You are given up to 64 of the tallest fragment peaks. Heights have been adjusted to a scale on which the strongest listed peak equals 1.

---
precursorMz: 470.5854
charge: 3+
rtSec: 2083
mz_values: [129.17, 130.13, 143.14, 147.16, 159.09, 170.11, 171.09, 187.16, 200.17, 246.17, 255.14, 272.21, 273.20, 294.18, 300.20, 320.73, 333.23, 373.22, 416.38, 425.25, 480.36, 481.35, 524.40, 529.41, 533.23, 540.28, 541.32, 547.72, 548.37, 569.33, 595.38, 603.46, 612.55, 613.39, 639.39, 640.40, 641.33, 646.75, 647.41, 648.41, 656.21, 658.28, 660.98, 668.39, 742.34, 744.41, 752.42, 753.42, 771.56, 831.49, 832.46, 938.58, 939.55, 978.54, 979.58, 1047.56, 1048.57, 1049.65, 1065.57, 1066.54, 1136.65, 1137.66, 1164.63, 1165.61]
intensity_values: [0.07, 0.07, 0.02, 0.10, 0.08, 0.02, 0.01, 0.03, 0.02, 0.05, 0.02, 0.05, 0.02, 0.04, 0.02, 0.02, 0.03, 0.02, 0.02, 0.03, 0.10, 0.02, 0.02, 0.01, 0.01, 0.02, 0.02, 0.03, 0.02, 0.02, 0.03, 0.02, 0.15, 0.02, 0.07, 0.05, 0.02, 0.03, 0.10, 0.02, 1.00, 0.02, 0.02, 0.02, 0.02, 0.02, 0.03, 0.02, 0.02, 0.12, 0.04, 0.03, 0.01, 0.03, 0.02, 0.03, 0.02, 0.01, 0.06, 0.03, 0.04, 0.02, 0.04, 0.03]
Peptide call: VSERPVFDFSVK
ID confidence: 99%
PTMs: none
Chemical formula: C65H100N16O19
Calculated mass: 1408.7351 Da
Error: -0.5 ppm
Share of listed intensity explained: 57%
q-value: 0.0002
Fragment ions:
  129.17 y1-18
  130.13 y1-17
  147.16 y1
  187.16 b2
  246.17 y2
  333.23 y3
  480.36 y4
  481.35 y4 iso1
  569.33 b5
  595.38 y5
  612.55 y10^2
  656.21 y11^2
  668.39 b6
  742.34 y6
  938.58 y8
  939.55 y8 iso1
  1164.63 b10
  1165.61 b10 iso1

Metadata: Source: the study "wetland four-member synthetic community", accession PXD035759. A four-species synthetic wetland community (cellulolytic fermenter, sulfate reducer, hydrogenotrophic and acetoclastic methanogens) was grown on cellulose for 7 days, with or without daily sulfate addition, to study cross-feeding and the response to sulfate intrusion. Digestion of the proteins employed trypsin. Tandem mass spectra were obtained on LTQ Orbitrap Elite by means of HCD fragmentation. MS2 resolution: low (0.5 m/z tolerance).